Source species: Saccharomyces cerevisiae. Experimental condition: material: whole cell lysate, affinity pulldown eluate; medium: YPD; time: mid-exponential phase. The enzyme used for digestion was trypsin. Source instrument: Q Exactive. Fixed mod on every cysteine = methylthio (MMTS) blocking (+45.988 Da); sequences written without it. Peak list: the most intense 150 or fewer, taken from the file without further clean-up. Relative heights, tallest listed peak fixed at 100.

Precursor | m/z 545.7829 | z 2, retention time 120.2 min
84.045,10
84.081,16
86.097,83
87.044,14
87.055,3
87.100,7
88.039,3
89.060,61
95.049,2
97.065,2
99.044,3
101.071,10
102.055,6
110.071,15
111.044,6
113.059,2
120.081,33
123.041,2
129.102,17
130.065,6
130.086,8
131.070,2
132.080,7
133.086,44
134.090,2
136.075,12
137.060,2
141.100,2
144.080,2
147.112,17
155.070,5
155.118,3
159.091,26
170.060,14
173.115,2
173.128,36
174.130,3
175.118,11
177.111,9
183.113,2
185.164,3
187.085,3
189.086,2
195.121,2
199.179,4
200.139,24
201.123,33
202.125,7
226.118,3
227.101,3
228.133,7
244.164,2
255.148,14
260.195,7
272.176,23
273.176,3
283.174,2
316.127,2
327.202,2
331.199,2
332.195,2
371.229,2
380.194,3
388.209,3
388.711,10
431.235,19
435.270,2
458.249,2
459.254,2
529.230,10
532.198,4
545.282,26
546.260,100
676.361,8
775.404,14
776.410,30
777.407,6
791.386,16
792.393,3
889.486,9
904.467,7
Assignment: WIDTWEIK, probability 99%
Calculated monoisotopic mass: 1089.5495 Da | Mass error: +1.6 ppm | Bond coverage: 5 of 7 | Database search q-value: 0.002 | From protein: Uncharacterized protein YLR287C (YLR287C, Q05881) | Location: 343-350 | Taxon: Saccharomyces cerevisiae | Neutral mass: 1089.551 Da
Fragment assignments: immonium E-H2O (84.045); immonium K-NH3 (84.081); immonium L/I (86.097); immonium L/I M+1 (87.100); immonium D (88.039); immonium E (102.055); y1-H2O (129.102); y1-NH3 (130.086); y1 (147.112); immonium W (159.091); y2 (260.195); a2 (272.176); a2 M+1 (273.176); y3-H2O (371.229); internal DTWE (532.198); y5 (676.361); y6 (791.386); y6 M+1 (792.393); y7 (904.467)